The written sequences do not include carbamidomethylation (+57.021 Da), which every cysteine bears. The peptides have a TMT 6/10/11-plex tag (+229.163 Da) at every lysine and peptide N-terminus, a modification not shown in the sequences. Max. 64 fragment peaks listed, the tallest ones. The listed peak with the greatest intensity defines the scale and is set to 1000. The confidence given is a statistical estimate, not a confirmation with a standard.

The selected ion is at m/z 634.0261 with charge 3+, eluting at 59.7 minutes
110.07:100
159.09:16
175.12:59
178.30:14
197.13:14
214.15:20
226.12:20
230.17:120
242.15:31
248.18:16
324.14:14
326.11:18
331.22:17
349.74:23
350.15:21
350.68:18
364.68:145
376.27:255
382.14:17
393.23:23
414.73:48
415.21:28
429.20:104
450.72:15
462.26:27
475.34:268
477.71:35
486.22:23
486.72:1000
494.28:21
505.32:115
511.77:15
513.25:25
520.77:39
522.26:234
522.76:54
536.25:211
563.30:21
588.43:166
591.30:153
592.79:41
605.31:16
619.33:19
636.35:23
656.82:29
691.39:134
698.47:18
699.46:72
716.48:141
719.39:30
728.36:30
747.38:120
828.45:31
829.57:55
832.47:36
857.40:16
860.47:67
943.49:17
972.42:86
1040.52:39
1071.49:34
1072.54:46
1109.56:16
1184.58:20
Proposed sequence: TMEHEDVIQIVK
ID confidence: confident
Alternatives: -
Precursor error: +1.2 ppm
Matched intensity: 69%
Peptide ends: one end was not made by the enzyme
Order not shown by the fragments: none
Assignments:
376.27 y1
475.34 y2
588.43 y3
716.48 y4
829.57 y5
331.22 b1
462.26 b2
591.30 b3
728.36 b4
364.68 b4++
857.40 b5
429.20 b5++
972.42 b6
486.72 b6++
1071.49 b7
536.25 b7++
1184.58 b8
592.79 b8++
656.82 b9++
698.47 y4-H2O
699.46 y4-NH3
477.71 b6-H2O++
563.30 a3
214.15 internal-IQ-CO
242.15 internal-IQ
382.14 internal-HED
110.07 imm H
230.17 whole tag

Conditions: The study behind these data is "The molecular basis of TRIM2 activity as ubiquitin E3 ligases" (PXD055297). Organisms in this study: Homo sapiens and Mus musculus. Recorded for this sample: method: TMT isobaric labelling, high pH reversed-phase fractionation, nanoLC-MS/MS DDA; fraction: fraction 11. Proteolysis was carried out with trypsin. The spectra were recorded with HCD fragmentation.